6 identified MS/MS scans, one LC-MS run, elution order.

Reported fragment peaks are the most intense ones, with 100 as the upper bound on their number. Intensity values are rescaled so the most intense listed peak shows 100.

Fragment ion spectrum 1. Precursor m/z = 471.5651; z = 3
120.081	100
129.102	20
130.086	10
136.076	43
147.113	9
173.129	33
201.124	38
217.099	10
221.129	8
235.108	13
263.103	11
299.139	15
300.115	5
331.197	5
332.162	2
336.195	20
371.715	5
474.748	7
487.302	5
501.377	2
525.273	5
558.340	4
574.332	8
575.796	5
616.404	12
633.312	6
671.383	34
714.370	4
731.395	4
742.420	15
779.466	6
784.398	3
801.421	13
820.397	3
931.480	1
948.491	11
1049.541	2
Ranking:
- FDTTFENARPSK | 99%
Backbone bonds with an ion: 9 of 11
Stretches of unproven order: E6-N7, P10-S11
Peak identities: 147.11 = y1, 331.20 = y3, 487.30 = y4, 558.34 = y5, 801.42 = y7, 948.49 = y8, 474.75 = y8++, 1049.54 = y9, 525.27 = y9++, 575.80 = y10++, 633.31 = y11++, 263.10 = b2, 129.10 = y1-H2O, 130.09 = y1-NH3, 784.40 = y7-NH3, 235.11 = a2, 120.08 = imm. F

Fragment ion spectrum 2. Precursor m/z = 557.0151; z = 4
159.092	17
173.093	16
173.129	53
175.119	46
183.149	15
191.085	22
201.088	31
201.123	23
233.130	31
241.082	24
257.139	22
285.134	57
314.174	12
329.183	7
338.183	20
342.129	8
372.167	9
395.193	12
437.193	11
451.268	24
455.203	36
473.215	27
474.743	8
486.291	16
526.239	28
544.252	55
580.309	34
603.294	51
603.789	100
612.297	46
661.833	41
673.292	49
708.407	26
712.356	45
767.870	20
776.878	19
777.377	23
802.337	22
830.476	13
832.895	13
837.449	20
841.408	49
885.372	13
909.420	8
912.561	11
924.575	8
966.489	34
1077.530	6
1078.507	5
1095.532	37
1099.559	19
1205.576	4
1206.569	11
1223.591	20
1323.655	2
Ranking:
- HFSTAEETVQEEEKEIYR | 99%
Backbone bonds with an ion: 16 of 17
Stretches of unproven order: H1-F2
Peak identities: 175.12 = y1, 338.18 = y2, 451.27 = y3, 580.31 = y4, 708.41 = y5, 837.45 = y6, 966.49 = y7, 1095.53 = y8, 1223.59 = y9, 612.30 = y9++, 661.83 = y10++, 712.36 = y11++, 776.88 = y12++, 841.41 = y13++, 285.13 = b2, 372.17 = b3, 473.22 = b4, 544.25 = b5, 673.29 = b6, 802.34 = b7, 474.74 = y7-H2O++, 1077.53 = y8-H2O, 1078.51 = y8-NH3, 1205.58 = y9-H2O, 1206.57 = y9-NH3, 603.29 = y9-H2O++, 603.79 = y9-NH3++, 767.87 = y12-H2O++, 832.90 = y13-NH3++, 455.20 = b4-H2O, 526.24 = b5-H2O, 885.37 = b8-H2O, 257.14 = a2, 173.09 = int. TA, 173.13 = int. TV-CO, 201.09 = int. AE, 201.12 = int. TV, 329.18 = int. TVQ, 777.38 = y12++ M+1

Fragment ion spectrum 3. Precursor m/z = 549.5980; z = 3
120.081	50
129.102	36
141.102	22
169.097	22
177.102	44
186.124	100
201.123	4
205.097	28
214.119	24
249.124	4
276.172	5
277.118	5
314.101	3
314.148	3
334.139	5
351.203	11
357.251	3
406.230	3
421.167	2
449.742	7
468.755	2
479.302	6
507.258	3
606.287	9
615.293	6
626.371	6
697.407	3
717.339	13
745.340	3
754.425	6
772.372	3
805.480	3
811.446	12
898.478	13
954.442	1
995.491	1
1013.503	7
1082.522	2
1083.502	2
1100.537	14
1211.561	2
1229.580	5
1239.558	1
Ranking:
- NVGFESDSGGAFKGFK | 99%
Backbone bonds with an ion: 11 of 15
Stretches of unproven order: N1-V2, G3-F4, G14-K16
Peak identities: 351.20 = y3, 479.30 = y4, 626.37 = y5, 697.41 = y6, 754.43 = y7, 811.45 = y8, 406.23 = y8++, 898.48 = y9, 449.74 = y9++, 1013.50 = y10, 507.26 = y10++, 1100.54 = y11, 1229.58 = y12, 615.29 = y12++, 717.34 = y14++, 214.12 = b2, 129.10 = y1-H2O, 276.17 = y2-H2O, 995.49 = y10-H2O, 1082.52 = y11-H2O, 1083.50 = y11-NH3, 1211.56 = y12-H2O, 606.29 = y12-H2O++, 186.12 = a2, 177.10 = int. GF-CO, 205.10 = int. GF, 249.12 = int. FE-CO, 277.12 = int. FE, 334.14 = int. GFE, 120.08 = imm. F

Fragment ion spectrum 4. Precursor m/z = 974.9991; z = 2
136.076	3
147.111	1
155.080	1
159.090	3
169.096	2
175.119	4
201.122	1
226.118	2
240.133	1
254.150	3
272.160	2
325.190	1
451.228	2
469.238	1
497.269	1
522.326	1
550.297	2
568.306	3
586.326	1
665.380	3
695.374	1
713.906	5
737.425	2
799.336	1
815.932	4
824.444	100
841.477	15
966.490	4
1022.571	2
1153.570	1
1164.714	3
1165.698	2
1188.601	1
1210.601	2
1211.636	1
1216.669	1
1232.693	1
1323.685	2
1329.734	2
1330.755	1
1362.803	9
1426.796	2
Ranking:
- WDPARLNESTTFVLGSR | 90%
Backbone bonds with an ion: 4 of 16
Stretches of unproven order: W1-D2, P3-R5, N7-S16
Peak identities: 175.12 = y1, 1210.60 = y11, 1323.69 = y12, 824.44 = y15++, 815.93 = y15-NH3++, 966.49 = precursor-NH3++, 169.10 = int. PA, 159.09 = imm. W

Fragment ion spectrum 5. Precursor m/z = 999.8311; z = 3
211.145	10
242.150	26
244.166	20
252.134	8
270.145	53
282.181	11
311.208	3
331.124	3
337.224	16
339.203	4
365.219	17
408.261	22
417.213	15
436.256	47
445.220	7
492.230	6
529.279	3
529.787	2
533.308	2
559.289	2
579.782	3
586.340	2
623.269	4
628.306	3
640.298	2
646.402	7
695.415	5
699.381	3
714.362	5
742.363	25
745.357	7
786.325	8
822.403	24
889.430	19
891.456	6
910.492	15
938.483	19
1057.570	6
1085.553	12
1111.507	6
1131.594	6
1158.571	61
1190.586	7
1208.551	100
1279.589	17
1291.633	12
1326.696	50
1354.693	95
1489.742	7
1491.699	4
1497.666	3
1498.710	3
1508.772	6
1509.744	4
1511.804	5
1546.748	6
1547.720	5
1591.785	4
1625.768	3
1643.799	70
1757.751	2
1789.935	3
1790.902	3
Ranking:
- [Acetyl]-AGVFPYRGPGNPVPGPLAPLPDYMSEEK | 90%
Backbone bonds with an ion: 11 of 27
Stretches of unproven order: A1-V3, P5-N11, P12-V13, P16-L17, L20-Y23, S25-K28
Peak identities: 492.23 = y4, 623.27 = y5, 1111.51 = y9, 1208.55 = y10, 1279.59 = y11, 640.30 = y11++, 1546.75 = y14, 1643.80 = y15, 822.40 = y15++, 270.15 = b3, 417.21 = b4, 1158.57 = b11, 579.78 = b11++, 1354.69 = b13, 1508.77 = b15, 1789.94 = b18, 252.13 = b3-H2O, 242.15 = a3, 1326.70 = a13, 211.15 = int. PL, 282.18 = int. PLA, 339.20 = int. GPLA, 365.22 = int. PGPL, 436.26 = int. PGPLA, 533.31 = int. PGPLAP

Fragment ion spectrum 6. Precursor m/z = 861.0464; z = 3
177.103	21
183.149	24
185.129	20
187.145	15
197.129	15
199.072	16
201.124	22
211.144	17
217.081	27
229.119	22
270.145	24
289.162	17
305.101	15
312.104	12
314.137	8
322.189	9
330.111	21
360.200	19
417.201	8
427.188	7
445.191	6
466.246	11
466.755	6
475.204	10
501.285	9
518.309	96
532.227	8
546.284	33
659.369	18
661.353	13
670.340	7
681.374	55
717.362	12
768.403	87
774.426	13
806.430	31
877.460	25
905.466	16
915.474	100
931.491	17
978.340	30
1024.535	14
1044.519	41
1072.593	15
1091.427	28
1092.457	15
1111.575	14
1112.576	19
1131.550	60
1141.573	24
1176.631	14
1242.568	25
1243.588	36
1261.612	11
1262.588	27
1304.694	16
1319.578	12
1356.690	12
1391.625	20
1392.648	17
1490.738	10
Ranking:
- SSLEDSEDDIVEMSEFSYPVFR | 99%
Backbone bonds with an ion: 13 of 21
Stretches of unproven order: S1-E4, S6-D9, P19-V20, F21-R22
Peak identities: 322.19 = y2, 518.31 = y4, 681.37 = y5, 768.40 = y6, 915.47 = y7, 1044.52 = y8, 1131.55 = y9, 1262.59 = y10, 1391.63 = y11, 417.20 = b4, 532.23 = b5, 978.34 = b9, 1091.43 = b10, 501.29 = y4-NH3, 270.15 = b3-H2O, 197.13 = int. PV, 199.07 = int. SE-H2O, 201.12 = int. SL, 217.08 = int. SE, 229.12 = int. DI, 445.19 = int. SLED

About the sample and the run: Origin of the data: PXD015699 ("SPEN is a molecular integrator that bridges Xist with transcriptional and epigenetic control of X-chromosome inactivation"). Organism of origin: Mus musculus. Sample conditions: material: nuclear extract; extract: GFP-trap immunoprecipitate. The peptides come from proteins digested with trypsin. Measured on Q Exactive HF-X (HCD).